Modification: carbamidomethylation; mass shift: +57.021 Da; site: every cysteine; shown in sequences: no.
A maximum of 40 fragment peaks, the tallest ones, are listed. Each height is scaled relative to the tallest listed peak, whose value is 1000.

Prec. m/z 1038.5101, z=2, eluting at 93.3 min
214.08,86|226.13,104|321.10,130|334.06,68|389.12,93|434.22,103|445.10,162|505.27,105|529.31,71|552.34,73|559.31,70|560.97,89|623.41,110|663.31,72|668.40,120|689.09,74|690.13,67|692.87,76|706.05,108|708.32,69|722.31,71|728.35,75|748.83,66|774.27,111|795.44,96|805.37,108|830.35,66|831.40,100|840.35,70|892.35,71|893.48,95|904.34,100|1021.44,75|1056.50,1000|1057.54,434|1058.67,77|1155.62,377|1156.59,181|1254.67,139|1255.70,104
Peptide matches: {"VNQGEM(+15.99)FVVPQYYASTVK": 0.90}
Mods: oxidation on M6; Precursor mass error: +1.1 ppm; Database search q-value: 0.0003; Organism: Solanum lycopersicum; Precursor neutral mass: 2075.006 Da; Order not shown by the fragments: V1-N2, Q3-F7, P10-Q11, S15-K18
Fragment matches:
* 214.08 = b2
* 434.22 = y4
* 505.27 = y5
* 668.40 = y6
* 805.37 = b7-NH3
* 830.35 = y14-H2O(2+)
* 831.40 = y7
* 893.48 = a8
* 904.34 = b8-NH3
* 1056.50 = y9
* 1057.54 = y9 13C
* 1155.62 = y10
* 1156.59 = y10 13C
* 1254.67 = y11
* 1255.70 = y11 13C

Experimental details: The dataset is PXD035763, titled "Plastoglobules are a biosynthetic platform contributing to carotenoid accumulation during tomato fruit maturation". The sample was sourced from Solanum lycopersicum. Conditions of this sample: strain: Micro-Tom; material: fruit plastoglobules. The sample was digested using trypsin. Tandem mass spectra were obtained on Orbitrap Exploris 480. MS2 resolution: low (0.5 m/z tolerance).